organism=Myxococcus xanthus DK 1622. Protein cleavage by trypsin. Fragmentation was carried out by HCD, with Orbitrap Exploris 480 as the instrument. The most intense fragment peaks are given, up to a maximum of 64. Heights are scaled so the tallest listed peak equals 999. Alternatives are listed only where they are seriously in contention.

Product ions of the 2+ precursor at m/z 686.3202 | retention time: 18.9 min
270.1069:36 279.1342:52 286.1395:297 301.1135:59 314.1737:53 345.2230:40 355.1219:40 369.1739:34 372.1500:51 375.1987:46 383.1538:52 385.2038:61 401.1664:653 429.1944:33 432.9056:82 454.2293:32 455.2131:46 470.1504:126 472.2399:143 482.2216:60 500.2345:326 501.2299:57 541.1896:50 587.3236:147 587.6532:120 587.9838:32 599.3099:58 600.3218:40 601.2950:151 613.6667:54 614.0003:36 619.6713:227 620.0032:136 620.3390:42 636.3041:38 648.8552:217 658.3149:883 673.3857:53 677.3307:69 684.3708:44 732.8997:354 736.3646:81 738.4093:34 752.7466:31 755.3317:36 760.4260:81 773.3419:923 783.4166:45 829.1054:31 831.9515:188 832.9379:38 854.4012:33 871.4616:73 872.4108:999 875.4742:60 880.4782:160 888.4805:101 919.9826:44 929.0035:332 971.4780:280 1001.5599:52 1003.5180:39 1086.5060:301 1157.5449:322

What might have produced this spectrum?
* DVADVVDGPEEAR, firm

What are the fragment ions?
270.1069 int. DGP, 286.1395 b3, 314.1737 int. DVV, 369.1739 int. VDGP, 375.1987 y3, 383.1538 b4-H2O, 401.1664 b4, 429.1944 int. DVVD, 472.2399 a5, 482.2216 b5-H2O, 500.2345 b5, 601.2950 y5, 658.3149 y6, 755.3317 y7-H2O, 773.3419 y7, 854.4012 y8-H2O, 872.4108 y8, 971.4780 y9, 1086.5060 y10, 1157.5449 y11
Apparently also in the isolation window: AGDQIQSGVDAAIK, 2+, precursor 686.86. Ions: 372.1500 b4, 673.3857 y7, 888.4805 y9, 1001.5599 y10